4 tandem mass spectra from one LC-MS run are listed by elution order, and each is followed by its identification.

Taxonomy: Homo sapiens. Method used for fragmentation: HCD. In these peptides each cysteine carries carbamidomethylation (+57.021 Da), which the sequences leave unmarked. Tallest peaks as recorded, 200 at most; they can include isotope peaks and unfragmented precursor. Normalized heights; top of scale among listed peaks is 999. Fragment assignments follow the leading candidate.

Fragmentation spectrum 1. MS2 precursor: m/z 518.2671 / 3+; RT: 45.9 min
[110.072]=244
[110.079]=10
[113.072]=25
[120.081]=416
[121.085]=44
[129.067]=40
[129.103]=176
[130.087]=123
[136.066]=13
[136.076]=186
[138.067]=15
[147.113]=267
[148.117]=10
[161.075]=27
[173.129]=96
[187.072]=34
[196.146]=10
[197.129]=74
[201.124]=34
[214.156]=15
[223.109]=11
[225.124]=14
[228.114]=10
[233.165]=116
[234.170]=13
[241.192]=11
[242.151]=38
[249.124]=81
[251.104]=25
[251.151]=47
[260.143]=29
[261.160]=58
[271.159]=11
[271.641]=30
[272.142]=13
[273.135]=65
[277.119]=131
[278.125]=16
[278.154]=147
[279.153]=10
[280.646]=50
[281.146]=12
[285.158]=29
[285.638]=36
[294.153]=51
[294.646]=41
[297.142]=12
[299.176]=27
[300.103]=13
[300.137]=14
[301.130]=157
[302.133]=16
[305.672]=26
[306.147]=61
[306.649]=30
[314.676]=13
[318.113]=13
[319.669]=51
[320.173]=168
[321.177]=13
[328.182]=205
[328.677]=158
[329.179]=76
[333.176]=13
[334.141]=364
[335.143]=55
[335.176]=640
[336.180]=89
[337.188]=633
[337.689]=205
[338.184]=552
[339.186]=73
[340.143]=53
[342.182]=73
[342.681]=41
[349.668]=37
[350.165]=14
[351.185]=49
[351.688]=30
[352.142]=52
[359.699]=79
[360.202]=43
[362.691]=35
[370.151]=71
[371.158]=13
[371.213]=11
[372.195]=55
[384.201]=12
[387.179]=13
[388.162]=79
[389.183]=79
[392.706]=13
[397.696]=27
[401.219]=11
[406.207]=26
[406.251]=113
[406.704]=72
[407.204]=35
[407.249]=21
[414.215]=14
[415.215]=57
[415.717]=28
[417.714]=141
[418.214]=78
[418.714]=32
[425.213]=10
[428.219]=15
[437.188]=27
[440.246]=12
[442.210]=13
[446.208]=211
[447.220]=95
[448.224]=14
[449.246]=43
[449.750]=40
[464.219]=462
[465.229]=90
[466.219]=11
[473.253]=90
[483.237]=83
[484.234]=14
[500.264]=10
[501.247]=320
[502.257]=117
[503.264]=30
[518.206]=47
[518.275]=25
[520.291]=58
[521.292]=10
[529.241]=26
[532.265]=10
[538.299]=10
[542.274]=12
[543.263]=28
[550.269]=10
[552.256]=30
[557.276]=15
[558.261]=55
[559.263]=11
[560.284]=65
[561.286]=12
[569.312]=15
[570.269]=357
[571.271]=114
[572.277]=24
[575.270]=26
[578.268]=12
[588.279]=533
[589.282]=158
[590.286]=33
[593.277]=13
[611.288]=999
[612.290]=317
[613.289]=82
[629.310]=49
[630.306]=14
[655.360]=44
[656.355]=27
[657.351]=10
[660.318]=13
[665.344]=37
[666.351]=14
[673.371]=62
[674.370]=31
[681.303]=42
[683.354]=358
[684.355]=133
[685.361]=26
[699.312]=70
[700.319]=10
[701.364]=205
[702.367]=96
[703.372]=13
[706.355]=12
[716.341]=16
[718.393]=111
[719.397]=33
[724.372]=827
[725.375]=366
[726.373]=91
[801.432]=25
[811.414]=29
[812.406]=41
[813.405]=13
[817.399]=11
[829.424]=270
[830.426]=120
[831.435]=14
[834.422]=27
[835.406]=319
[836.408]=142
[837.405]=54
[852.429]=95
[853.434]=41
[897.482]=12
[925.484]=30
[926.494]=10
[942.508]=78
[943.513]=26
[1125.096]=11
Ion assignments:
- y1+ +K, 147.113
- y2+ +M, 278.154
- y3+ +G, 335.176
- y4+ +E, 464.219
- y5+ +F, 611.288
- y5++, 306.147
- y6+ +L, 724.372
- y6++, 362.691
- y7+ +Q, 852.429
- b2+ +SL, 201.124
- b3+ +H, 338.184
- b4+ +Y, 501.247
- b5+ +S, 588.279
- b5++, 294.646
- b6+ +L, 701.364
- b6++, 351.185
- b7+ +Q, 829.424
- b7++, 415.215
- b8+ +L, 942.508
- y1-H2O+, 129.103
- y1-NH3+, 130.087
- y2-H2O+, 260.143
- y4-H2O+, 446.208
- y5-H2O+, 593.277
- y5-H2O++, 297.142
- y6-H2O+, 706.355
- y7-H2O+, 834.422
- y7-NH3+, 835.406
- y7-H2O++, 417.714
- b3-H2O+, 320.173
- b4-H2O+, 483.237
- b5-H2O+, 570.269
- b5-H2O++, 285.638
- b6-H2O+, 683.354
- b6-H2O++, 342.182
- b7-H2O+, 811.414
- b7-H2O++, 406.207
- b7-NH3++, 406.704
- b8-NH3+, 925.484
- a2+, 173.129
- a4+, 473.253
- a5+, 560.284
- a6+, 673.371
- a7+, 801.432
- int. EG, 187.072
- int. LQ-CO, 214.156
- int. YS-CO, 223.109
- int. LF-CO, 233.165
- int. LQ, 242.151
- int. FE-CO, 249.124
- int. YS, 251.104
- int. LH, 251.151
- int. LF, 261.160
- int. HY-CO, 273.135
- int. FE, 277.119
- int. EGM-H2O, 300.103
- int. HY, 301.130
- int. EGM, 318.113
- int. FEG, 334.141
- int. HYS-H2O, 370.151
- int. HYS, 388.162
- int. LHY, 414.215
- immonium H, 110.072
- immonium F, 120.081
- immonium Y, 136.076
- immonium F isotope, 121.085
- y1+ isotope, 148.117
- int. LF-CO isotope, 234.170
- int. FE isotope, 278.125
- int. HY isotope, 302.133
- y5++ isotope, 306.649
- b3-H2O+ isotope, 321.177
- int. FEG isotope, 335.143
- y3+ isotope, 336.180
- b3+ isotope, 339.186
- b6-H2O++ isotope, 342.681
- b6++ isotope, 351.688
- int. HYS-H2O isotope, 371.158
- b7-NH3++ isotope, 407.204
- b7++ isotope, 415.717
- y7-H2O++ isotope, 418.214
- y7-H2O++ 2nd isotope, 418.714
- a5+ isotope, 561.286
- b5-H2O+ isotope, 571.271
- b5-H2O+ 2nd isotope, 572.277
- b5+ isotope, 589.282
- b5+ 2nd isotope, 590.286
- y5+ isotope, 612.290
- y5+ 2nd isotope, 613.289
- a6+ isotope, 674.370
- b6-H2O+ isotope, 684.355
- b6-H2O+ 2nd isotope, 685.361
- b6+ isotope, 702.367
- b6+ 2nd isotope, 703.372
- y6+ isotope, 725.375
- y6+ 2nd isotope, 726.373
- b7+ isotope, 830.426
- b7+ 2nd isotope, 831.435
- y7-NH3+ isotope, 836.408
- y7-NH3+ 2nd isotope, 837.405
- y7+ isotope, 853.434
- b8-NH3+ isotope, 926.494
- b8+ isotope, 943.513
Proposed sequence: SLHYSLQLFEGMK
Reliability: high

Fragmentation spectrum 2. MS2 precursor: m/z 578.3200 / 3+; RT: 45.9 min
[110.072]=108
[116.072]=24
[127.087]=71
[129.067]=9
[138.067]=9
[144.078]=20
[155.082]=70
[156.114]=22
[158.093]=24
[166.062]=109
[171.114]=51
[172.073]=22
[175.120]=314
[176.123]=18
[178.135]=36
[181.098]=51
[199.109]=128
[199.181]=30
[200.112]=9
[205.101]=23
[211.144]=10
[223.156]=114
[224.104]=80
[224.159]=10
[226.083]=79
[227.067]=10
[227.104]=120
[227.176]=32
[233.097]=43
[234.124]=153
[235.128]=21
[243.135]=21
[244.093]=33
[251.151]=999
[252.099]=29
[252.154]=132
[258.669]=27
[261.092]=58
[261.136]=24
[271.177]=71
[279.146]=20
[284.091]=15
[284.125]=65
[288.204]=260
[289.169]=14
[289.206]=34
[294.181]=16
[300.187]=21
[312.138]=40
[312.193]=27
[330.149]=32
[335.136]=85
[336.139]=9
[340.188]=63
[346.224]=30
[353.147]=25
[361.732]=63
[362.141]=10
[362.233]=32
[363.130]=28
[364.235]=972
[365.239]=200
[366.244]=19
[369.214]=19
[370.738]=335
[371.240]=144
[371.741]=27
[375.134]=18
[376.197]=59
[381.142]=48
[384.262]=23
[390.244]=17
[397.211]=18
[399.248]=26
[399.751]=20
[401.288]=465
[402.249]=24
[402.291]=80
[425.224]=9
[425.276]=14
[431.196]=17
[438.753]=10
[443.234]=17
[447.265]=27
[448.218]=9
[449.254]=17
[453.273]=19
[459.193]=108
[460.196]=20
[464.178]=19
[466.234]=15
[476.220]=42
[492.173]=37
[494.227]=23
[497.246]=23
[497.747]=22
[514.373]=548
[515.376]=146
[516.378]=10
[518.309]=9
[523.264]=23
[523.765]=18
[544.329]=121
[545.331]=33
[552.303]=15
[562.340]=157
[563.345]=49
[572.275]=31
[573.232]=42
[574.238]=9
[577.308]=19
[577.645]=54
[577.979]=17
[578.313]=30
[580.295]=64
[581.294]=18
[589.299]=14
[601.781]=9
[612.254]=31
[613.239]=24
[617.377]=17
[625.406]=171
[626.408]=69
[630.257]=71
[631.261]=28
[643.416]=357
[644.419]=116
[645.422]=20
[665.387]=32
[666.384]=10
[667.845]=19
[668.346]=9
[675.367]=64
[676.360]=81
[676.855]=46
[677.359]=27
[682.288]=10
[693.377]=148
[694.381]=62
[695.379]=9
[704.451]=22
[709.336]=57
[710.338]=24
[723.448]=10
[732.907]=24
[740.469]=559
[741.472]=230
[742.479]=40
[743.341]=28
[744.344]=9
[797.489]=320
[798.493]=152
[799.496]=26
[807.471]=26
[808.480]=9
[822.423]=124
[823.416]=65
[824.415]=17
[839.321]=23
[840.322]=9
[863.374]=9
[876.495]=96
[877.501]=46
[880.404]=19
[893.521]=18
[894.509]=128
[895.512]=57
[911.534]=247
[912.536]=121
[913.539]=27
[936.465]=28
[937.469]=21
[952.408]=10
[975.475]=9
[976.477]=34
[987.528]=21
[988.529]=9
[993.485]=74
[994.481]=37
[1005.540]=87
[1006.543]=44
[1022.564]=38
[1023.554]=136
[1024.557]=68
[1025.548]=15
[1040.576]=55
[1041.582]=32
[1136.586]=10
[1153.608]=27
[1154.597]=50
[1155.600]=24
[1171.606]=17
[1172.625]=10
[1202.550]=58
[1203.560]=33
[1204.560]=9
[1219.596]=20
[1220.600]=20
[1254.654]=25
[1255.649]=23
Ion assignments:
- y1+ +R, 175.120
- y2+ +L, 288.204
- y3+ +I, 401.288
- y4+ +L, 514.373
- y5+ +E, 643.416
- y6+ +P, 740.469
- y6++, 370.738
- y7+ +G, 797.489
- y7++, 399.248
- y8+ +N, 911.534
- y9+ +E, 1040.576
- b2+ +LH, 251.151
- b3+ +I, 364.235
- b5+ +PT, 562.340
- b6+ +M, 693.377
- b7+ +E, 822.423
- b8+ +N, 936.465
- b9+ +G, 993.485
- b9++, 497.246
- y1-NH3+, 158.093
- y2-NH3+, 271.177
- y3-NH3+, 384.262
- y5-H2O+, 625.406
- y6-NH3+, 723.448
- y6-H2O++, 361.732
- y7-H2O++, 390.244
- y8-H2O+, 893.521
- y8-NH3+, 894.509
- y8-H2O++, 447.265
- y9-H2O+, 1022.564
- y9-NH3+, 1023.554
- y10-H2O+, 1153.608
- y10-NH3+, 1154.597
- y11-H2O+, 1254.654
- y12-H2O++, 676.360
- y13-H2O++, 732.907
- b3-H2O+, 346.224
- b5-H2O+, 544.329
- b6-H2O+, 675.367
- b9-H2O+, 975.475
- b11-NH3+, 1202.550
- b11-NH3++, 601.781
- a2+, 223.156
- a6+, 665.387
- int. GP-CO, 127.087
- int. NG-CO, 144.078
- int. GP, 155.082
- int. PT-CO, 171.114
- int. NG, 172.073
- int. PT-H2O, 181.098
- int. PT, 199.109
- int. LI-CO, 199.181
- int. TM-CO, 205.101
- int. IP, 211.144
- int. EN-H2O, 226.083
- int. PE, 227.104
- int. LI, 227.176
- int. TM, 233.097
- int. EL, 243.135
- int. EN, 244.093
- int. ME, 261.092
- int. GPE, 284.125
- int. IPT-H2O, 294.181
- int. PTM-H2O, 312.138
- int. IPT, 312.193
- int. PTM, 330.149
- int. PEL, 340.188
- int. TME, 362.141
- int. MEN, 375.134
- int. GPEL, 397.211
- int. IPTM, 443.234
- int. HIPT, 449.254
- int. PELI, 453.273
- int. PTME, 459.193
- int. PTMEN, 573.232
- int. PTMENG, 630.257
- immonium H, 110.072
- y1+ isotope, 176.123
- int. PT isotope, 200.112
- a2+ isotope, 224.159
- b2+ isotope, 252.154
- y2+ isotope, 289.206
- y6-H2O++ isotope, 362.233
- b3+ isotope, 365.239
- b3+ 2nd isotope, 366.244
- y6++ isotope, 371.240
- y6++ 2nd isotope, 371.741
- y7++ isotope, 399.751
- y3+ isotope, 402.291
- int. PTME isotope, 460.196
- b9++ isotope, 497.747
- y4+ isotope, 515.376
- y4+ 2nd isotope, 516.378
- b5-H2O+ isotope, 545.331
- b5+ isotope, 563.345
- int. PTMEN isotope, 574.238
- y5-H2O+ isotope, 626.408
- int. PTMENG isotope, 631.261
- y5+ isotope, 644.419
- y5+ 2nd isotope, 645.422
- a6+ isotope, 666.384
- b6+ isotope, 694.381
- b6+ 2nd isotope, 695.379
- y6+ isotope, 741.472
- y6+ 2nd isotope, 742.479
- y7+ isotope, 798.493
- y7+ 2nd isotope, 799.496
- y8-NH3+ isotope, 895.512
- y8+ isotope, 912.536
- y8+ 2nd isotope, 913.539
- b8+ isotope, 937.469
- b9+ isotope, 994.481
- y9-NH3+ isotope, 1024.557
- y9+ isotope, 1041.582
- y10-NH3+ isotope, 1155.600
- b11-NH3+ isotope, 1203.560
- b11-NH3+ 2nd isotope, 1204.560
- y11-H2O+ isotope, 1255.649
Proposed sequence: LHIPTMENGPELILR
Reliability: high

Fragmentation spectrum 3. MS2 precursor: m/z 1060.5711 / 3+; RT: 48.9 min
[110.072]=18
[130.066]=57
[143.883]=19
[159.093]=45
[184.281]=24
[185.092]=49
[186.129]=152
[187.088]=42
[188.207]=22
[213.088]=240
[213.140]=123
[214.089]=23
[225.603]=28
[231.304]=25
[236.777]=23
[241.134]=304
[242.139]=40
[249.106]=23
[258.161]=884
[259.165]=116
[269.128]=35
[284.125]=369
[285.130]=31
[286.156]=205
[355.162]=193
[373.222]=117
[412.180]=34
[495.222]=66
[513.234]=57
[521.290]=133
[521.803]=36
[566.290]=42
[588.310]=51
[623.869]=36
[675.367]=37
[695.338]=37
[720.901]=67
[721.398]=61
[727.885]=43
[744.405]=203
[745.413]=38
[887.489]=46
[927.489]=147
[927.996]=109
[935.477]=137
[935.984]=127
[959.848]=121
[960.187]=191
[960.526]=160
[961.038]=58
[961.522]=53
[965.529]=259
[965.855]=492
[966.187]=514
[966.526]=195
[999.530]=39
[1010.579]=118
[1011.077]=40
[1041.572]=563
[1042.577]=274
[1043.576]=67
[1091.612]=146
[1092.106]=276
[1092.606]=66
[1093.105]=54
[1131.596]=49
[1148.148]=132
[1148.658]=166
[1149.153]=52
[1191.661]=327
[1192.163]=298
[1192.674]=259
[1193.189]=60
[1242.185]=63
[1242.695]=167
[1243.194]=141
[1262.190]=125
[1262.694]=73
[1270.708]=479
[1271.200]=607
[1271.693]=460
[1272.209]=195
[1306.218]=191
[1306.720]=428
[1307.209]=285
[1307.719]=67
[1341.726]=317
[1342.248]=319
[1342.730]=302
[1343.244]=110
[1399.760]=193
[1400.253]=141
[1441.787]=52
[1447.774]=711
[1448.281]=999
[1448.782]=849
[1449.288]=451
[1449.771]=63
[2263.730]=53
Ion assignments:
- y3+ +PTR, 373.222
- y5+ +SQ, 588.310
- y7+ +GV, 744.405
- y10+ +PSL, 1041.572
- y10++, 521.290
- y14++, 727.885
- y20++, 1091.612
- y21++ +L, 1148.148
- y22++ +S, 1191.661
- y23++ +T, 1242.185
- y24++ +G, 1270.708
- y25++ +A, 1306.218
- y26++ +A, 1341.726
- y28++ +PD, 1447.774
- b2+ +WV, 286.156
- y9-NH3+, 927.489
- y24-NH3++, 1262.190
- a2+, 258.161
- int. PS, 185.092
- int. PD, 213.088
- int. PDA, 284.125
- int. PDAA, 355.162
- int. PDAAGT, 513.234
- immonium W, 159.093
- int. PD isotope, 214.089
- a2+ isotope, 259.165
- int. PDA isotope, 285.130
- y7+ isotope, 745.413
- y10+ isotope, 1042.577
- y10+ 2nd isotope, 1043.576
- y20++ isotope, 1092.106
- y20++ 2nd isotope, 1092.606
- y20++ 3rd isotope, 1093.105
- y21++ isotope, 1148.658
- y21++ 2nd isotope, 1149.153
- y22++ isotope, 1192.163
- y22++ 2nd isotope, 1192.674
- y23++ isotope, 1242.695
- y23++ 2nd isotope, 1243.194
- y24-NH3++ isotope, 1262.694
- y24++ isotope, 1271.200
- y24++ 2nd isotope, 1271.693
- y25++ isotope, 1306.720
- y28++ isotope, 1448.281
- y28++ 2nd isotope, 1448.782
- y28++ 3rd isotope, 1449.288
Proposed sequence: WVPDAAGTSLYVRPVLIGNEPSLGVSQPTR
Reliability: fairly high

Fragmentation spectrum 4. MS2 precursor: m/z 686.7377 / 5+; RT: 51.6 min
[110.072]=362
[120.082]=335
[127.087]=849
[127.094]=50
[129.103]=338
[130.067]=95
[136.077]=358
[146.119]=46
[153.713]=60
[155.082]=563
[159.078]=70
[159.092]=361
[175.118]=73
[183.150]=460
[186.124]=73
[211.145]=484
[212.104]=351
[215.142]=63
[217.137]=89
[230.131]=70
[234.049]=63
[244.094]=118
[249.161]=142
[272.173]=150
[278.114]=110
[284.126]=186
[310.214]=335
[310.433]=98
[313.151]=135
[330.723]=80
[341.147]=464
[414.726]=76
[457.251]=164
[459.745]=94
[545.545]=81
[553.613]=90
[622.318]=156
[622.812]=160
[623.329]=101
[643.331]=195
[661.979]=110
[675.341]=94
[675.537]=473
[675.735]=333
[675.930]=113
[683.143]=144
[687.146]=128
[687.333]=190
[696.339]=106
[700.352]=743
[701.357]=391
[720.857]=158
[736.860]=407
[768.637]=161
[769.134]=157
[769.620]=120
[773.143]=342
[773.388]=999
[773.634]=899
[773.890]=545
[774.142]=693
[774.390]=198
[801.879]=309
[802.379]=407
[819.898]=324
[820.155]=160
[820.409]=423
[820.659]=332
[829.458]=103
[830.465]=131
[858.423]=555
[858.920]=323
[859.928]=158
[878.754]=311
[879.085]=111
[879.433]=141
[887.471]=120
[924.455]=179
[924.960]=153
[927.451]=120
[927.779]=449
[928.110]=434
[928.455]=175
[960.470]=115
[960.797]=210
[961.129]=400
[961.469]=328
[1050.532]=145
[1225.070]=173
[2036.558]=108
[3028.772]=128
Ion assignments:
- y1+ +R, 175.118
- y2+ +P, 272.173
- y4+ +GQ, 457.251
- y5+ +W, 643.331
- y6+ +G, 700.352
- y7++ +K, 414.726
- y13++, 801.879
- y14++ +L, 858.423
- y16+++ +HM, 661.979
- y23+++, 927.451
- y24+++ +V, 960.470
- b2+ +GP, 155.082
- b3+ +G, 212.104
- b4+ +E, 341.147
- a2+, 127.087
- a4+, 313.151
- p-H2O^5, 683.143
- int. PGE, 284.126
- int. PLV, 310.214
- immonium H, 110.072
- immonium F, 120.082
- immonium W, 159.092
- y6+ isotope, 701.357
- y13++ isotope, 802.379
- y14++ isotope, 858.920
- y24+++ isotope, 960.797
- y24+++ 2nd isotope, 961.129
- y24+++ 3rd isotope, 961.469
Proposed sequence: GPGEPLVFGKTFTDHMLMVEWNDKGWGQPR
Reliability: fairly high